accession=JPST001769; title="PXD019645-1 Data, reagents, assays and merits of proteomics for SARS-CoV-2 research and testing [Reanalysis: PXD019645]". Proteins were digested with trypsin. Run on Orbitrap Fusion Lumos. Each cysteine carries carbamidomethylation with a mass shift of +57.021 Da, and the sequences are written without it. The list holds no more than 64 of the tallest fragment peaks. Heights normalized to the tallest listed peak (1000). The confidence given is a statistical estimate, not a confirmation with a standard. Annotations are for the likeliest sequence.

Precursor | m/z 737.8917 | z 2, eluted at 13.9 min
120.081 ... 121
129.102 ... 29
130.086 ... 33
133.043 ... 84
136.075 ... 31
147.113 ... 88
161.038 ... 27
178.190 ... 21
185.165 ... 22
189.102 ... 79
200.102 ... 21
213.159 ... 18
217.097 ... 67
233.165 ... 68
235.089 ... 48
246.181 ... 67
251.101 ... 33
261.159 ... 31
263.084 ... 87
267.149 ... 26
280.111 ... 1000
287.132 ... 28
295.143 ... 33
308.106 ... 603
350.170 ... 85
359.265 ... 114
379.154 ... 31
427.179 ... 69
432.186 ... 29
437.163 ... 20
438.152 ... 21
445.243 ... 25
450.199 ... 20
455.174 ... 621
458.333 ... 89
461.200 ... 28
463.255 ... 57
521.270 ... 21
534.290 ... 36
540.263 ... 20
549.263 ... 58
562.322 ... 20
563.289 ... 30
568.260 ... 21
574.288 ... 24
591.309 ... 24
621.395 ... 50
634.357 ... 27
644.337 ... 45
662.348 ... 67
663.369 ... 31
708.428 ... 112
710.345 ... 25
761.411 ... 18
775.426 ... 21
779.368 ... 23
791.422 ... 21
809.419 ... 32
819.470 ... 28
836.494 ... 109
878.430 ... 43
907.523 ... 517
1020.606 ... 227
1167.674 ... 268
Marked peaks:
- y1 +K, 147.113
- y2 +V, 246.181
- y3 +L, 359.265
- y4 +V, 458.333
- y5 +Y, 621.395
- y6 +S, 708.428
- y7 +Q, 836.494
- y8 +A, 907.523
- y9 +I, 1020.606
- y10 +F, 1167.674
- b2 +CF, 308.106
- b3 +F, 455.174
- b4 +I, 568.260
- y1-H2O, 129.102
- y1-NH3, 130.086
- b3-H2O, 437.163
- a1, 133.043
- a2, 280.111
- a3, 427.179
- a4, 540.263
- int. VL-CO, 185.165
- int. AQ, 200.102
- int. VL, 213.159
- int. FI-CO, 233.165
- int. SY, 251.101
- int. FI, 261.159
- int. FF-CO, 267.149
- int. AQS, 287.132
- int. FF, 295.143
- int. SYV, 350.170
- int. AQSY, 450.199
- int. SYVL, 463.255
- imm(F), 120.081
- imm(Y), 136.075
Possible identities:
* CFFIAQSYVLVK - almost certain, 99%
Chemical formula: C71H107N15O17S | Mass error: -0.1 ppm | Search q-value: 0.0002 | Neutral mass: 1473.769 Da